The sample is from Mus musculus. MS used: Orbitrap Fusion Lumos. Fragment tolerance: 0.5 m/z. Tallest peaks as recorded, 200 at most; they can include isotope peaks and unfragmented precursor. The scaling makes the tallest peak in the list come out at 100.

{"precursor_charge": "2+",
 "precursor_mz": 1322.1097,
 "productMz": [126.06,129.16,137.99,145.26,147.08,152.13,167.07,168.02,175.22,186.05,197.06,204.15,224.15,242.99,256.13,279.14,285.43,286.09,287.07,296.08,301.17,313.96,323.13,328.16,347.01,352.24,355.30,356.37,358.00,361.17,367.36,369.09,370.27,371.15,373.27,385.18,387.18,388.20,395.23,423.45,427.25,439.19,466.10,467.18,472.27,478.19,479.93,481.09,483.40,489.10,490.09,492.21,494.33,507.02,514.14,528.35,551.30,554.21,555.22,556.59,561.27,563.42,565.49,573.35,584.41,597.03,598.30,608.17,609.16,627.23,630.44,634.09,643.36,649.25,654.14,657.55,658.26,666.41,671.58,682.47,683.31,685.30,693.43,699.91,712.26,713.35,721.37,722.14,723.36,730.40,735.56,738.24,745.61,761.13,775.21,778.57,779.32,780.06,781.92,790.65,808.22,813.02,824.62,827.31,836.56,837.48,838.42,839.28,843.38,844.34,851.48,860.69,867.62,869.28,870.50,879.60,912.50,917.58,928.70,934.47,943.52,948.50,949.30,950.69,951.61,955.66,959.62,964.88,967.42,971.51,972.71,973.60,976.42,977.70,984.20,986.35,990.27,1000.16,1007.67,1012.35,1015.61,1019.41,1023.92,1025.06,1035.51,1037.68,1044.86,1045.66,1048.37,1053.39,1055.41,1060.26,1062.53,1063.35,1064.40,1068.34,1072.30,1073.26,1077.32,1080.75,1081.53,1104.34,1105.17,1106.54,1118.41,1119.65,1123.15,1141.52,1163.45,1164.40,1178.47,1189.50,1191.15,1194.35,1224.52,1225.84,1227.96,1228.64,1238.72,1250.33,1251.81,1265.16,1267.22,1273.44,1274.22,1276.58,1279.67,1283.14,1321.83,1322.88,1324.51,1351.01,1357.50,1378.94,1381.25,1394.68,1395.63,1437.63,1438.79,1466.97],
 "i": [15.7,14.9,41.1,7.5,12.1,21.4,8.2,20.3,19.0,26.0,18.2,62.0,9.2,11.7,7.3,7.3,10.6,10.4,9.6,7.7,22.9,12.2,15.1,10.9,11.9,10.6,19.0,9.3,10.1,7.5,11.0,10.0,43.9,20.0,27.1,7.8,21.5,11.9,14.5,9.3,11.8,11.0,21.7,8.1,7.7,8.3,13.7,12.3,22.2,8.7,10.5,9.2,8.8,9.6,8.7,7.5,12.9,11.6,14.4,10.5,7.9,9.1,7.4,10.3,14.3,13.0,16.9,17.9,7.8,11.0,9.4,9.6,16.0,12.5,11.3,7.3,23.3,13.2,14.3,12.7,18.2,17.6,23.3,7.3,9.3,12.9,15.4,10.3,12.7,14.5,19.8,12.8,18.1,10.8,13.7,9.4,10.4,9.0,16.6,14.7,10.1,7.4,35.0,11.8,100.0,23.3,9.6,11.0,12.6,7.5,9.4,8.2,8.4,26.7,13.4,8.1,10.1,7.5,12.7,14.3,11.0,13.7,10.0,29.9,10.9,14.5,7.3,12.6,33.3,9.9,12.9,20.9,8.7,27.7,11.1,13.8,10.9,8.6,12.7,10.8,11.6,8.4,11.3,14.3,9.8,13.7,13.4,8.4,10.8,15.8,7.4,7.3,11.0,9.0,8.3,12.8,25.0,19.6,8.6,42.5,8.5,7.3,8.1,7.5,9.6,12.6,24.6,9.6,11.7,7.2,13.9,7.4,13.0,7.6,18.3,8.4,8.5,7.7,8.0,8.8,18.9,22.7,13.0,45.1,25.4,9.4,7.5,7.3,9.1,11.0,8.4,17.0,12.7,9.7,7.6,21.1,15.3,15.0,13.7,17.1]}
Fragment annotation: 147.08 -> y1 +K, 204.15 -> y2 +G, 301.17 -> y3 +P, 682.47 -> y6 +T[+79.9663]IS, 967.42 -> y9 +PST, 1178.47 -> y11 +PN, 286.09 -> b2 +RE, 494.33 -> b4 +HA, 608.17 -> b5 +N, 721.37 -> b6 +I, 836.56 -> b7 +D, 1035.51 -> b9 +AQ, 1394.68 -> b13, 370.27 -> y4-H2O, 584.41 -> y6-H3PO4, 685.30 -> y7-H3PO4, 1080.75 -> y11-H3PO4, 1279.67 -> y13-H3PO4, 1104.34 -> b10-H2O, 395.23 -> a3, 693.43 -> a6, 129.16 -> a1 or y1-H2O, 1273.44 -> prec-H3PO4^2, 609.16 -> b5 isotope, 837.48 -> b7 isotope, 1395.63 -> b13 isotope
Match: REHANIDAQSGSQAPNPSTT[+79.9663]ISPGK [about even, 50%] or REHANIDAQSGSQAPNPST[+79.9663]TISPGK [less likely, 25%] or REHANIDAQSGSQAPNPS[+79.9663]TTISPGK [less likely, 10%] or REHANIDAQSGSQAPNPSTTIS[+79.9663]PGK [less likely, 10%]
Too few site-determining ions to place the modification firmly.
Protein match: NAD-dependent protein deacetylase sirtuin-2 (Sirt2, Q8VDQ8); Position in protein: 347-371; Observed mass: 2642.205 Da